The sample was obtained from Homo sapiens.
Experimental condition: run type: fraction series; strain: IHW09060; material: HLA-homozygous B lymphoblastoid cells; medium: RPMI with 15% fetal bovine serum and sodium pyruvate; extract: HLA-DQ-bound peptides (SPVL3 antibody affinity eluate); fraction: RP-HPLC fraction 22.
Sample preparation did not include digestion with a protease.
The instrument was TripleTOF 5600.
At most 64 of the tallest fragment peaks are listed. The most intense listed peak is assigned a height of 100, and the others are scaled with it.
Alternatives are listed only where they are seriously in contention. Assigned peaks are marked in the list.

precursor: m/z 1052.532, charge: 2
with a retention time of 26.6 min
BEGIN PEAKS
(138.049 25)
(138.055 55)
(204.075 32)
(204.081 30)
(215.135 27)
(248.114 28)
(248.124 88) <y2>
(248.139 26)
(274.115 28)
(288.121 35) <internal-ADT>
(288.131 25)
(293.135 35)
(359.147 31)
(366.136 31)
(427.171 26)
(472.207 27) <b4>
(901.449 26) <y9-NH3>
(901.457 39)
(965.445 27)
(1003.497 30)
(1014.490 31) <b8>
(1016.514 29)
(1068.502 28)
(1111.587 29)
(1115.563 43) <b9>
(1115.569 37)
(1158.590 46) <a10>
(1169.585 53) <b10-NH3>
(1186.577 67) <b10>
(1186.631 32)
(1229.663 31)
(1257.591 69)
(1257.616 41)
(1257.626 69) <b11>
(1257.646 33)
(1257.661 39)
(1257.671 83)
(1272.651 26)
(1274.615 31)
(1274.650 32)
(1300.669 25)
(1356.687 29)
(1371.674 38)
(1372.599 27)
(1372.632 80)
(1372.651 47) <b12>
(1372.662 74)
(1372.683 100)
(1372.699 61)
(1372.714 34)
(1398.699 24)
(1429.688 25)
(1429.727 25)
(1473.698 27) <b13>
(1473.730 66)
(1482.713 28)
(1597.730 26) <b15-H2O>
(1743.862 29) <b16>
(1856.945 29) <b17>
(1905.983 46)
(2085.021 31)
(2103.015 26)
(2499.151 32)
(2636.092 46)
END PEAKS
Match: LNEDLRSWTAADTAAQITQ (99%)
Elemental formula: C89H142N26O33 | Theoretical neutral mass: 2103.0233 Da | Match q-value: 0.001